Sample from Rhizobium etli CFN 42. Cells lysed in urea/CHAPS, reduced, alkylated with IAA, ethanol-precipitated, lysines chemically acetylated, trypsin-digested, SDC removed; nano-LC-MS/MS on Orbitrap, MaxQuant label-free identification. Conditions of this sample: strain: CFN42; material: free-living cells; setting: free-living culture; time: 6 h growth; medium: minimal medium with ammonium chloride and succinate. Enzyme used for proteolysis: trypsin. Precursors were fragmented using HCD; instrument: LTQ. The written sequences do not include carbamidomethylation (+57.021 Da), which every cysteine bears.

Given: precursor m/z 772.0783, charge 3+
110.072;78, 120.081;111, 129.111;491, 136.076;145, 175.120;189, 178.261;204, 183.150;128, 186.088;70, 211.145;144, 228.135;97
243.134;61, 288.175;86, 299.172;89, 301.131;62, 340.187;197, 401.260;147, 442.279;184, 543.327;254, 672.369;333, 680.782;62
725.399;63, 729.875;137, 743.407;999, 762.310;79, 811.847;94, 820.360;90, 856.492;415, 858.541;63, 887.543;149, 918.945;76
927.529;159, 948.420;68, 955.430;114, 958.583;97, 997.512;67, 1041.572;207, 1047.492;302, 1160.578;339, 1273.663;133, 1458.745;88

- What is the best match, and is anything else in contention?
  1) YNGTIHDFVLLNAIAETPAVR (0.99)

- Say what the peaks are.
  y7 743.407 | y8 856.492 | b10 1160.578 | y6 672.369 | b9 1047.492 | y5 543.327 | y10 1041.572 | y1 175.120 | y4 442.279 | y9 927.529 | Imm-Y 136.076 | b13++ 729.875 | b11 1273.663 | Imm-F 120.081 | LN internal 228.135 | LNA internal 299.172 | b13 1458.745 | Imm-H 110.072 | NA internal 186.088 | b8 948.420 | y7-H2O 725.399